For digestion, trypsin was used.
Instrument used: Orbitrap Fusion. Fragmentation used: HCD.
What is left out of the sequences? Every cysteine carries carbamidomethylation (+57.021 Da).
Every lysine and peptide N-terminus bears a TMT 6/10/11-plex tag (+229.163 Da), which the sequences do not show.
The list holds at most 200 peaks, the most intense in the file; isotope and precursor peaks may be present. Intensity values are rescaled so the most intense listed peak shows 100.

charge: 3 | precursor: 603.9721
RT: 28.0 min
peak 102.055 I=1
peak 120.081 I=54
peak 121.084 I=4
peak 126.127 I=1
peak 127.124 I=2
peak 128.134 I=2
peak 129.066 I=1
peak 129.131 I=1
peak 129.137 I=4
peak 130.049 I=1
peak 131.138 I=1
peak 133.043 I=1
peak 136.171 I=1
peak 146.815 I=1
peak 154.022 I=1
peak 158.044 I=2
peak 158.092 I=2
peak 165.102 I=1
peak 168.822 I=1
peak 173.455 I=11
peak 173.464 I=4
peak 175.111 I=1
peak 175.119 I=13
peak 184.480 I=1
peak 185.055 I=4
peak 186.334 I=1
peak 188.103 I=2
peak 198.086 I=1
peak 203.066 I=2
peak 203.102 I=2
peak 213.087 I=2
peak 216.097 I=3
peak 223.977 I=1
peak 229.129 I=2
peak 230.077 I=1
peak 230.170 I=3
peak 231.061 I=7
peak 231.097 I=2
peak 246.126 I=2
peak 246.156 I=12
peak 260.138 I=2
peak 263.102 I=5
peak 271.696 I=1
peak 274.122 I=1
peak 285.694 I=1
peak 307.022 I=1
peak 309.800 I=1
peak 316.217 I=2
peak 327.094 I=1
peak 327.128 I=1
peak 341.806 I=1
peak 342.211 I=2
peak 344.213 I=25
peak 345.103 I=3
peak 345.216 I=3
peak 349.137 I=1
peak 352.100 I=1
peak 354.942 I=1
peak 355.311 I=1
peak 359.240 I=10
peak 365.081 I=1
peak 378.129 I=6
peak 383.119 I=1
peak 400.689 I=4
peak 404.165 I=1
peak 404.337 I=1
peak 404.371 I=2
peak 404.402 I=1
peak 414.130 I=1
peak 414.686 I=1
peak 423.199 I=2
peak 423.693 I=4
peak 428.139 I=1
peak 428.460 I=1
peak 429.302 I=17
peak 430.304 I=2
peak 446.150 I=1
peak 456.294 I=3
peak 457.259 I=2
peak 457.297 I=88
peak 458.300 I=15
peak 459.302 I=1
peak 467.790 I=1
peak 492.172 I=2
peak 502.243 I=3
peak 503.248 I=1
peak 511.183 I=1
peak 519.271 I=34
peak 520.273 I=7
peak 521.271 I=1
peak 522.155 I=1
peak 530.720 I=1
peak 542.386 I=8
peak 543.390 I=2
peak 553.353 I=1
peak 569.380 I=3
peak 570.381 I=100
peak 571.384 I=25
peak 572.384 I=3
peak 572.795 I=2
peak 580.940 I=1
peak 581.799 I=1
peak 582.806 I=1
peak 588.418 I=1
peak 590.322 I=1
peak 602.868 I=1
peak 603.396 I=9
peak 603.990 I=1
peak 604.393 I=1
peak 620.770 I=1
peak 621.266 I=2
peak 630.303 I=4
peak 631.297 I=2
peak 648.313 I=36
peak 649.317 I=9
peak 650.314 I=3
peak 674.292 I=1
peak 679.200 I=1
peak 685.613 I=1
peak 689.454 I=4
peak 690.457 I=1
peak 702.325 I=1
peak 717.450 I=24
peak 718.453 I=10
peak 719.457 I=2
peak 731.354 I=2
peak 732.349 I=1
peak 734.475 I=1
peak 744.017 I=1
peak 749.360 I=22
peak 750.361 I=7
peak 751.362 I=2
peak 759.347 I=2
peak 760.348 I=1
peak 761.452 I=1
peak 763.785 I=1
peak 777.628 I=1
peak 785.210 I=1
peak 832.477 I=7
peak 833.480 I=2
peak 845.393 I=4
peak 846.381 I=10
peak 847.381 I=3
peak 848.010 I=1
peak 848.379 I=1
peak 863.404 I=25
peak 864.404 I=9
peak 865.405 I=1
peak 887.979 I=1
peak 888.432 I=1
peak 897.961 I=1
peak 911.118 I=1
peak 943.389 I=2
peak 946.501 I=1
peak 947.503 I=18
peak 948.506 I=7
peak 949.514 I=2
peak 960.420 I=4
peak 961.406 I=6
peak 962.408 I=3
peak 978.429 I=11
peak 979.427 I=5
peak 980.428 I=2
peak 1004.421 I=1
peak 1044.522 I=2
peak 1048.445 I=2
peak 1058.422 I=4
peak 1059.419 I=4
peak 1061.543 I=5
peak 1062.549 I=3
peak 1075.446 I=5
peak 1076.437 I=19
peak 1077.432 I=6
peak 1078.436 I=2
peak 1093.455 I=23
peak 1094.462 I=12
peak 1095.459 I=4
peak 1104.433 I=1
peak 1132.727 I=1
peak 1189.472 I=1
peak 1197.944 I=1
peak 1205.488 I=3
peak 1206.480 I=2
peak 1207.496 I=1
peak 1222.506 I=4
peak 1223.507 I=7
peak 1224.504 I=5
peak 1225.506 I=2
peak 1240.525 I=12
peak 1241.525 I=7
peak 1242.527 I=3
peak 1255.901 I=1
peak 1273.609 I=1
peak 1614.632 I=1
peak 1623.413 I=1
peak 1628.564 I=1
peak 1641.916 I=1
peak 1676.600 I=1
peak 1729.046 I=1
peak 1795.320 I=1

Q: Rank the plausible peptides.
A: NLLFN(+0.98)DNTECLAR
Estimated confidence: almost certain

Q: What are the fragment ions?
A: 570.381 b3, 457.297 b2, 120.081 immonium F, 648.313 y5, 519.271 y4, 863.404 y7, 344.213 b1, 571.384 b3 13C, 717.450 b4, 1093.455 y9, 749.360 y6, 1076.437 y9-17, 947.503 b6, 429.302 a2, 458.300 b2 13C, 175.119 y1, 246.156 y2, 1240.525 y10, 1094.462 y9 13C, 978.429 y8, 718.453 b4 13C, 359.240 y3, 846.381 y7-17, 864.404 y7 13C, 649.317 y5 13C, 542.386 a3, 948.506 b6 13C, 750.361 y6 13C, 832.477 b5, 520.273 y4 13C, 1241.525 y10 13C, 1223.507 y10-17, 231.061 int(N(+0.98)D), 378.129 int(FN(+0.98)D), 1077.432 y9-17 13C, 961.406 y8-17, 1075.446 y9-18, 1061.543 b7, 1224.504 y10-17 13C, 263.102 int(FN(+0.98)), 979.427 y8 13C, 1222.506 y10-18, 423.693 y7-17(2+), 689.454 a4, 1095.459 y9 13C2, 129.137 reporter, 630.303 y5-18, 845.393 y7-18, 121.084 immonium F 13C, 960.420 y8-18, 216.097 int(NT), 1242.527 y10 13C2, 345.216 b1 13C, 1062.549 b7 13C, 230.170 whole tag, 962.408 y8-17 13C, 502.243 y4-17, 847.381 y7-17 13C, 572.384 b3 13C2, 345.103 int(N(+0.98)DN), 650.314 y5 13C2, 833.480 b5 13C, 128.134 reporter, 246.126 int(CL-28), 1078.436 y9-17 13C2, 430.304 a2 13C, 731.354 y6-18, 423.199 y7-18(2+), 316.217 a1, 980.428 y8 13C2, 127.124 reporter, 1044.522 b7-17, 229.129 y2-17, 1225.506 y10-17 13C2, 492.172 int(FN(+0.98)DN), 203.102 int(TE-28), 188.103 int(NT-28), 213.087 int(TE-18), 543.390 a3 13C, 949.514 b6 13C2, 203.066 int(N(+0.98)D-28), 751.362 y6 13C2, 231.097 int(TE), 719.457 b4 13C2, 158.092 y1-17, 342.211 y3-17, 260.138 y4(2+), 126.127 reporter, 198.086 int(NT-18), 133.043 immonium C(cam), 459.302 b2 13C2, 274.122 int(CL), 848.379 y7-17 13C2, 620.770 y10(2+), 553.353 b3-17, 131.138 reporter, 865.405 y7 13C2, 690.457 a4 13C, 446.150 int(N(+0.98)DNT), 129.131 reporter, 503.248 y4-17 13C, 102.055 immonium E, 230.077 int(DN)